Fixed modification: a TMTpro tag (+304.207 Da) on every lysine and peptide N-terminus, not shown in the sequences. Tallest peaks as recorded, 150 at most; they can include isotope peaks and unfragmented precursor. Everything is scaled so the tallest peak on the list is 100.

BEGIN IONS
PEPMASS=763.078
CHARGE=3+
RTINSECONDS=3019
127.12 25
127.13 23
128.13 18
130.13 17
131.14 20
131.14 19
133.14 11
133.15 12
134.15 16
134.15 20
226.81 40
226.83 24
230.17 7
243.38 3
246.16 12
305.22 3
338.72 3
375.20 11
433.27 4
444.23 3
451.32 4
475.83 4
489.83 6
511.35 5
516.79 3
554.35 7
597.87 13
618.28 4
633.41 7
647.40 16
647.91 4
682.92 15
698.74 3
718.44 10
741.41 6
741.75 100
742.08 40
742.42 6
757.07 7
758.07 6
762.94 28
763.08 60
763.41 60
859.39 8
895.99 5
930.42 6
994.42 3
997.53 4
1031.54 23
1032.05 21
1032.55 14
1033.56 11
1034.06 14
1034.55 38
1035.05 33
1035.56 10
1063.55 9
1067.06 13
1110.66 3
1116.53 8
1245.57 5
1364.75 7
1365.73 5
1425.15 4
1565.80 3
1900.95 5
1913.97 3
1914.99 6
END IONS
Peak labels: 246.16 [y2 +AR], 375.20 [y3 +E], 618.28 [y5 +QD], 994.42 [y9], 433.27 [b1 +Q], 489.83 [b3^2 +KL], 554.35 [b4^2 +E], 597.87 [b5^2 +S], 647.40 [b6^2 +V], 682.92 [b7^2 +A], 718.44 [b8^2 +A], 859.39 [y8-CH4SO], 930.42 [y9-CH4SO], 1116.53 [y11-CH4SO], 1245.57 [y12-CH4SO], 741.75 [parent-CH4SO^3], 757.07 [parent-H2O^3], 763.08 [parent^3], 305.22 [cleaved tag], 127.12 [reporter ion], 127.13 [reporter ion], 128.13 [reporter ion], 130.13 [reporter ion], 131.14 [reporter ion], 131.14 [reporter ion], 133.14 [reporter ion], 133.15 [reporter ion], 134.15 [reporter ion], 134.15 [reporter ion], 647.91 [b6^2+i], 742.08 [parent-CH4SO^3+i], 742.42 [parent-CH4SO^3+2i], 763.41 [parent^3+i]
Proposed peptides:
#1 QKLESVAAM[Oxidation]SQDEAR (near certain)
PTMs: oxidation on M9; Monoisotopic mass: 2286.2135 Da; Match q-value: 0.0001; Protein: Ribonuclease Y 1 (rny1, Q6MNQ3); Organism: Bdellovibrio bacteriovorus

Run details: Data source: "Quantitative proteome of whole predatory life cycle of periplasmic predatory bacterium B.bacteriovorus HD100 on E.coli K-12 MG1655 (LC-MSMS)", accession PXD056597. organism=Bdellovibrio bacteriovorus HD100. Experimental condition: strain: HD100 and K-12 MG1655; material: cell pellet; genotype: wild type; medium: Ca/HEPES buffer. Cleaved with trypsin. Spectrometer: Orbitrap Fusion Lumos.